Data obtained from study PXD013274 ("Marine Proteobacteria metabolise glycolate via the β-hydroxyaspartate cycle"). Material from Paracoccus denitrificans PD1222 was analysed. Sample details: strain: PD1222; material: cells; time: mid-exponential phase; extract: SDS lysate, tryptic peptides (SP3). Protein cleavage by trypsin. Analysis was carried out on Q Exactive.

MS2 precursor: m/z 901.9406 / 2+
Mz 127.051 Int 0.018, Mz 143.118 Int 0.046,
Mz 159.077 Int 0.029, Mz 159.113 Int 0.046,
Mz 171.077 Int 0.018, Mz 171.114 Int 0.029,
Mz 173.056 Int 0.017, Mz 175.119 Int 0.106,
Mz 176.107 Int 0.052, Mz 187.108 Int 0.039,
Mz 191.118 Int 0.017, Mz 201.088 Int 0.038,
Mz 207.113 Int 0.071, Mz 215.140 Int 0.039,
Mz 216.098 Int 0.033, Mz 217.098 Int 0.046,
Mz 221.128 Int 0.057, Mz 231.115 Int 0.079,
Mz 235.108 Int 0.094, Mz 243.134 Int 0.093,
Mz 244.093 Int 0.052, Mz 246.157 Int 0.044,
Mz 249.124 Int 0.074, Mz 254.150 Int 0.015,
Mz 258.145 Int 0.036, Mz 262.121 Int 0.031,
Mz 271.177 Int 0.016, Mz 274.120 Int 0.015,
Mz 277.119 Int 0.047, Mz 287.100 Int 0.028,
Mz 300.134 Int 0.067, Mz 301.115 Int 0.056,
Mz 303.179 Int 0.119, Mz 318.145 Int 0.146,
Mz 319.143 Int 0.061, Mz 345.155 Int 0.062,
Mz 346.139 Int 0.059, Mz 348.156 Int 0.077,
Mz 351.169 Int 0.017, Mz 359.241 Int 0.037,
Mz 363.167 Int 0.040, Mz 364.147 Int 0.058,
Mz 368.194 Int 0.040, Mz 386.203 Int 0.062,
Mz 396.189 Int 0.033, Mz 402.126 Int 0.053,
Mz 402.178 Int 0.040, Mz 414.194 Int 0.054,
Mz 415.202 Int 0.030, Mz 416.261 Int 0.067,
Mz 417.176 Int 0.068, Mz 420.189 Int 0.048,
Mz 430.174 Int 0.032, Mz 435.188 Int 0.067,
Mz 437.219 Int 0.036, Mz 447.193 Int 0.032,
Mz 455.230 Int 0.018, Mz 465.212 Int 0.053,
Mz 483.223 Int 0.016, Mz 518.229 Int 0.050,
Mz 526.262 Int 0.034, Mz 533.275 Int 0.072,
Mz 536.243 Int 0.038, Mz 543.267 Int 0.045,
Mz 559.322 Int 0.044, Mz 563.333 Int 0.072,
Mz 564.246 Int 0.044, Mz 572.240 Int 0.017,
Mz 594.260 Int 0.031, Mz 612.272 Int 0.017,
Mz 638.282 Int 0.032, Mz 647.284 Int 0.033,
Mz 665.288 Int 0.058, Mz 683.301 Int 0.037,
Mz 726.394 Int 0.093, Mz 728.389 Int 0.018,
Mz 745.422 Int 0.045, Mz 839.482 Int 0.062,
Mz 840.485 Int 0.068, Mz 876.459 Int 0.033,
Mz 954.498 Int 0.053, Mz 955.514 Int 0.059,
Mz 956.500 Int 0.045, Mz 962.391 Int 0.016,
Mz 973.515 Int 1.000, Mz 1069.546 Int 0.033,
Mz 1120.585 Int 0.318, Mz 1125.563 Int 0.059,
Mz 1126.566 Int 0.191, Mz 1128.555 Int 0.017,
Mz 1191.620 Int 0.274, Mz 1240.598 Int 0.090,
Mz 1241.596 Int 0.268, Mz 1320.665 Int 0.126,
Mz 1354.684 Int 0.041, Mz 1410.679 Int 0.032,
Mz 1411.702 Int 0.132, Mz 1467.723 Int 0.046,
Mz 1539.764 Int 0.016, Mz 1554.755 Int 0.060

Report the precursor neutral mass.
Neutral mass = 2 × (m/z − 1.00728) = 1801.867 Da.

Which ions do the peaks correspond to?
175.12: y1, 246.16: y2, 359.24: y3, 559.32: y5, 745.42: y7, 876.46: y8, 973.52: y9, 1120.59: y10, 1191.62: y11, 1320.67: y12, 1467.72: y13, 1554.76: y14, 249.12: b2, 483.22: b4, 612.27: b5, 683.30: b6, 728.39: y7-NH3, 955.51: y9-H2O, 231.12: b2-H2O, 318.15: b3-H2O, 465.21: b4-H2O, 594.26: b5-H2O, 665.29: b6-H2O, 221.13: a2, 455.23: a4, 143.12: internal-VA-CO, 159.11: internal-SV-CO, 171.11: internal-VA, 187.11: internal-SV, 201.09: internal-EA, 207.11: internal-SF-CO, 215.14: internal-EL-CO, 217.10: internal-SF-H2O, 235.11: internal-SF, 243.13: internal-EL, 258.15: internal-SVA, 277.12: internal-FE, 348.16: internal-FEA, 415.20: internal-PMSV, 435.19: internal-SFEA

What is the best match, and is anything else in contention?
{"FTSFEAFPMSVAELAR": "99%"}

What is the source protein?
MnmC-like methyltransferase domain-containing protein (Pden_2336, A1B4I3), residues 82 to 97.

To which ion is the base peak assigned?
You are looking at y9 at m/z 973.515, which corresponds to the last 9 residues (PMSVAELAR), charge 1+.

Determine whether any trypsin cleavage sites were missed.
None were missed.